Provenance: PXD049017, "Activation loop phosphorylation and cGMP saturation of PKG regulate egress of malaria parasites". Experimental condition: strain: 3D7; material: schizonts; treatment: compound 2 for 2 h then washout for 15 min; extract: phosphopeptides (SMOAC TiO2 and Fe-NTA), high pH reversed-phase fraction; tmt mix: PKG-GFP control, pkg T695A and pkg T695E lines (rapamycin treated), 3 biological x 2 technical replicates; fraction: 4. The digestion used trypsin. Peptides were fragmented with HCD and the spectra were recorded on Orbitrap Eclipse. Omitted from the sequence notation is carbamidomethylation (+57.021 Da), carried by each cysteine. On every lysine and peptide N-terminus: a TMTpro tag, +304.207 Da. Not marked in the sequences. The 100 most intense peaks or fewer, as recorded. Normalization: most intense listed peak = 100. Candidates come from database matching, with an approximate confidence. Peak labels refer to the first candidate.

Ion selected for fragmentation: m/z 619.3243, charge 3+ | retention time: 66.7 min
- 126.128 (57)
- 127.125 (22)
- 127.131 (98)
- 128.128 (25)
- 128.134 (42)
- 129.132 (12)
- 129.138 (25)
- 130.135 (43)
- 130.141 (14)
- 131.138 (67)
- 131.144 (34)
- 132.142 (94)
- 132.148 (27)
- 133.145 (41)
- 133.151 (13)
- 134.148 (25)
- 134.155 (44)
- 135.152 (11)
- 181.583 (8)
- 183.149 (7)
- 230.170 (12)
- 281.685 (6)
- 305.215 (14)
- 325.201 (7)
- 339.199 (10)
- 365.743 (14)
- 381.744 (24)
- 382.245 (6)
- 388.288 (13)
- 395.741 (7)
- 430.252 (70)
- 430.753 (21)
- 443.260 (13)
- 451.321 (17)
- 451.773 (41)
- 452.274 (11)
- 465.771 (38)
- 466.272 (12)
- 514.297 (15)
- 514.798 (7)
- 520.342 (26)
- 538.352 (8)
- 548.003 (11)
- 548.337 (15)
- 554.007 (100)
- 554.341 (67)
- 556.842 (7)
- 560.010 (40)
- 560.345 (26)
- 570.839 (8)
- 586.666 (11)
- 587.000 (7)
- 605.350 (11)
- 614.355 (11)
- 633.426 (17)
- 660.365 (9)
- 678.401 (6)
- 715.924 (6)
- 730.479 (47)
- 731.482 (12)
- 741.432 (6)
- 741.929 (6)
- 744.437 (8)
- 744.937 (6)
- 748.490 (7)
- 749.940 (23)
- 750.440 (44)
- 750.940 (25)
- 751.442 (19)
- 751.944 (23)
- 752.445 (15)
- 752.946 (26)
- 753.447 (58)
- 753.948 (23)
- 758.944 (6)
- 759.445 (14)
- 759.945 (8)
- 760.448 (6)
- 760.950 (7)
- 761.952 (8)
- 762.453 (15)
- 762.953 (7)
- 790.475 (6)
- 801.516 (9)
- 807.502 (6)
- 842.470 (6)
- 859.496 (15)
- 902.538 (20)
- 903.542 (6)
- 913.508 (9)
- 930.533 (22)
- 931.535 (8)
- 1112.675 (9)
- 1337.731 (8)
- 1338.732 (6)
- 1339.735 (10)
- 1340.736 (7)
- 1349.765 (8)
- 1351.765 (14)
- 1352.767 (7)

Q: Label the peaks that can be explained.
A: 451.321 is y1 +K; 339.199 is b3²⁺ +RES; 790.475 is b4 +L; 395.741 is b4²⁺; 520.342 is y2-H3PO4; 633.426 is y3-H3PO4; 730.479 is y4-H3PO4; 365.743 is y4-H3PO4²⁺; 801.516 is y5-H3PO4; 660.365 is b3-NH3; 859.496 is b5-H3PO4; 430.252 is b5-H3PO4²⁺; 930.533 is b6-H3PO4; 465.771 is b6-H3PO4²⁺; 514.297 is b7-H3PO4²⁺; 570.839 is b8-H3PO4²⁺; 586.666 is precursor-H3PO4³⁺; 305.215 is intact tag; 126.128 is tag reporter; 127.125 is tag reporter; 127.131 is tag reporter; 128.128 is tag reporter; 128.134 is tag reporter; 129.132 is tag reporter; 129.138 is tag reporter; 130.135 is tag reporter; 130.141 is tag reporter; 131.138 is tag reporter; 131.144 is tag reporter; 132.142 is tag reporter; 132.148 is tag reporter; 133.145 is tag reporter; 133.151 is tag reporter; 134.148 is tag reporter; 134.155 is tag reporter; 135.152 is tag reporter; 430.753 is b5-H3PO4²⁺ iso1; 466.272 is b6-H3PO4²⁺ iso1; 514.798 is b7-H3PO4²⁺ iso1; 587.000 is precursor-H3PO4³⁺ iso1; 731.482 is y4-H3PO4 iso1; 931.535 is b6-H3PO4 iso1

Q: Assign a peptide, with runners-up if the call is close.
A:
1. RESLS[Phospho]APIS[Phospho]K	firm